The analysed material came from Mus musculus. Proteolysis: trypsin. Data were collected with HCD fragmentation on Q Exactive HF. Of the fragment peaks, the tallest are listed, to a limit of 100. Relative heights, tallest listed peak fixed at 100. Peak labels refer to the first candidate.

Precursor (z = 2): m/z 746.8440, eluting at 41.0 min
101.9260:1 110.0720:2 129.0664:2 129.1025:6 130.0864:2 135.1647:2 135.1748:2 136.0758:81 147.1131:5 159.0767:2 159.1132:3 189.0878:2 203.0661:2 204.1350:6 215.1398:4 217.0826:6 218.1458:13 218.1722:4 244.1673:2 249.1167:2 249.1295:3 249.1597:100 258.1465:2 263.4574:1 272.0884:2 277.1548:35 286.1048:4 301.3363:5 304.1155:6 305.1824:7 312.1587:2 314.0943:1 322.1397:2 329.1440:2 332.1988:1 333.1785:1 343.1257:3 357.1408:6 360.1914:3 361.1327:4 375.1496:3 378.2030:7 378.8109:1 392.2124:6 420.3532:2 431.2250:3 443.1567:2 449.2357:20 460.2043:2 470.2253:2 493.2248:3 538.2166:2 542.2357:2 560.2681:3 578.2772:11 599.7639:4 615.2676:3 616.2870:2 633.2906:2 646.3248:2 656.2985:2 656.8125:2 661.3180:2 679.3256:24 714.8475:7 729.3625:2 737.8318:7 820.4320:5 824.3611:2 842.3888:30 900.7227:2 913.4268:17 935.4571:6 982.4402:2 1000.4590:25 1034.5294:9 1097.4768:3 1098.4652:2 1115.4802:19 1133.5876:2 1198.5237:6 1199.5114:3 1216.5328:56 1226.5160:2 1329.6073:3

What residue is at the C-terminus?
Lysine, K.

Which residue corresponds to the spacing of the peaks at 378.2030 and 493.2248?
The interval measures 115.0218 and matches aspartate (D), residue mass 115.0269.

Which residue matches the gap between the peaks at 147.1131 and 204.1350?
Gap of 57.0219 observed, consistent with residue mass 57.0215 for glycine (G).

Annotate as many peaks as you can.
y1-H2O (129.1025), y1-NH3 (130.0864), Y immonium (136.0758), y1 (147.1131), SA internal (159.0767), ST internal (189.0878), DS internal (203.0661), y2 (204.1350), LT internal (215.1398), TD internal (217.0826), a2 (249.1597), b2 (277.1548), TDS-H2O internal (286.1048), TDS internal (304.1155), y3 (305.1824), SAY internal (322.1397), b3-H2O (360.1914), TDSA internal (375.1496), b3 (378.2030), y4 (392.2124), y5-H2O (431.2250), y5 (449.2357), b4 (493.2248), y6-H2O (560.2681), y6 (578.2772), y12-H2O 2+ (599.7639), b6-H2O (633.2906), y7-H2O (661.3180), y7 (679.3256), p-H2O 2+ (737.8318), y8 (842.3888), y9 (913.4268), y10-H2O (982.4402), y10 (1000.4590), y11-H2O (1097.4768), y11-NH3 (1098.4652), y11 (1115.4802), y12-H2O (1198.5237), y12-NH3 (1199.5114), y12 (1216.5328), y13 (1329.6073)

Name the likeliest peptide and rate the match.
YLTDSAYTEGSTGK
Confidence: 99%